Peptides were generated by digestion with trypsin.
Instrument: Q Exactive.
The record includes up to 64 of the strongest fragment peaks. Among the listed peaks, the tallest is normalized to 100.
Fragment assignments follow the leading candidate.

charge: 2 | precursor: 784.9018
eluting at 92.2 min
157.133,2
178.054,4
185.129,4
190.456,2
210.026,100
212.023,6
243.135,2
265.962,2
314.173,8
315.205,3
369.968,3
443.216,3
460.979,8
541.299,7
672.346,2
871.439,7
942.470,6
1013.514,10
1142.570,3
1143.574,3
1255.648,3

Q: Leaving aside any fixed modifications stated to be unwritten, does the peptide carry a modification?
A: The answer is no.

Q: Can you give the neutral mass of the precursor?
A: Neutral mass: 1567.789 Da; formula: (m/z − 1.00728) × 2.

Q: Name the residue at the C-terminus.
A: Lysine, written K.

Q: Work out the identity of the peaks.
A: {"a2": 157.133, "b2": 185.129, "b3": 314.173, "y3": 315.205, "internal-AELE": 443.216, "y5": 541.299, "y6": 672.346, "y8": 871.439, "y9": 942.470, "y10": 1013.514, "y11": 1142.570, "y11 13C": 1143.574, "y12": 1255.648}

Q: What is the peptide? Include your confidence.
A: LAELEAAAQMPEPAK
Chance of being right: 0.99

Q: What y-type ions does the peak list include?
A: y3, y5, y6, y8, y9, y10, y11 and y12.

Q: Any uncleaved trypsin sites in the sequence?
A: No missed cleavages.

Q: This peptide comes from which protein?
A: Uncharacterized protein (Tc00.1047053509769.120, Q4DKU1, Trypanosoma cruzi), residues 573 to 587.